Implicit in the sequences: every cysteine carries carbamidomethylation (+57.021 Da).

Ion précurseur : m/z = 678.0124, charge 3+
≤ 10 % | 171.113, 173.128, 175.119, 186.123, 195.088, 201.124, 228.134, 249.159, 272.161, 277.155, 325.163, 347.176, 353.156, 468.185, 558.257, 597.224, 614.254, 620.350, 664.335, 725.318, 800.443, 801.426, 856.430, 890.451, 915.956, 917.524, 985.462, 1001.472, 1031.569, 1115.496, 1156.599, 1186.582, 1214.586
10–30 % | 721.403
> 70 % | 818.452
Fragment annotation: y(1) +R at 175.119, y(5) at 620.350, y(6) +T at 721.403, y(7) +P at 818.452, y(8) +V at 917.524, y(9) +N at 1031.569, b(4) at 353.156, b(5) +D at 468.185, b(6) +E at 597.224, b(7) +K at 725.318, b(9) +YL at 1001.472, b(10) +N at 1115.496, b(10)^2+ at 558.257, b(11) +V at 1214.586, y(7)-H2O at 800.443, y(7)-NH3 at 801.426, a(4) at 325.163, a(11) at 1186.582, int(GH) at 195.088, int(LN) at 228.134, int(YL-CO) at 249.159, int(YL) at 277.155
Suggested sequence: SAGHDEKYLNVPTFNLAR - high
Modifications: none
Chemical formula: C90H138N26O28
Monoisotopic mass: 2031.0174 Da
Precursor error: -1.0 ppm
Intensity explained: 86%
Bonds covered: 10 of 17
Source protein: Thioredoxin-like fold domain-containing protein (NVIE_003530, A0A060HCT3)
Position in protein: 65-82
Organism: Nitrososphaera viennensis
Neutral mass: 2031.015 Da
Residues the ladder does not order: S1-H4, Y8-L9, F14-A17

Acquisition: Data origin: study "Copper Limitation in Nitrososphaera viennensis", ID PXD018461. Biological source: Nitrososphaera viennensis EN76. Experimental condition: strain: EN76; material: cells; treatment: copper limitation (TETA chelator); time: 13 days; extract: TRIzol protein extract. Proteolysis: trypsin. Mass spectrometer: Q Exactive Plus. Processing: isotope clusters collapsed and converted to charge 1; other peaks left as measured.